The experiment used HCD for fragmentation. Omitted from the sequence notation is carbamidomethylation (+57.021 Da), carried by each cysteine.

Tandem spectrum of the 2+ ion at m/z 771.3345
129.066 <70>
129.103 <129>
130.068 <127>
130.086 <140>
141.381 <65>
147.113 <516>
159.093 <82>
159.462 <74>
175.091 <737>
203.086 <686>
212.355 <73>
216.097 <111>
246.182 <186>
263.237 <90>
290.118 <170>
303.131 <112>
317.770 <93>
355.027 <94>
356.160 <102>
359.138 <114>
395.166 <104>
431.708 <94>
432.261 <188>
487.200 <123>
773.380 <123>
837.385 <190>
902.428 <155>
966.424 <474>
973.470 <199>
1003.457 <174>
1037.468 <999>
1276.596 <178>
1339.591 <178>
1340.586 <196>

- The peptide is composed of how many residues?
  Residues: 13.

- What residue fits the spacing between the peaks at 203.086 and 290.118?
  Taking the difference yields 87.032, in agreement with serine (S), residue mass 87.032.

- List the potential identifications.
  MASSQAEM[+15.9949]EEWVK
Confidence: almost certain, 99%
Could also be: n/a

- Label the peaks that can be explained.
  y8 1037.468, a2 175.091, b2 203.086, y1 147.113, y7 966.424, y8-CH4SO 973.470, y11 M+1 1340.586, y6 837.385, y3 432.261, y2 246.182, y11 1339.591, b3 290.118, y7-CH4SO 902.428, y1-NH3 130.086, y1-H2O 129.103, b5-H2O 487.200, y6-CH4SO 773.380, b4-H2O 359.138, int(SSQ) 303.131, int(SQ) 216.097, immonium W 159.093

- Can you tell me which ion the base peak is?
  m/z: 1037.468 | Ion: y8 | Description: the last 8 residues (AEMEEWVK), charge 1+

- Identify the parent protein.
  Rho GTPase-activating protein 25 (ARHGAP25, P42331), residues 132 to 144.

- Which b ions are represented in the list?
  b2 and b3.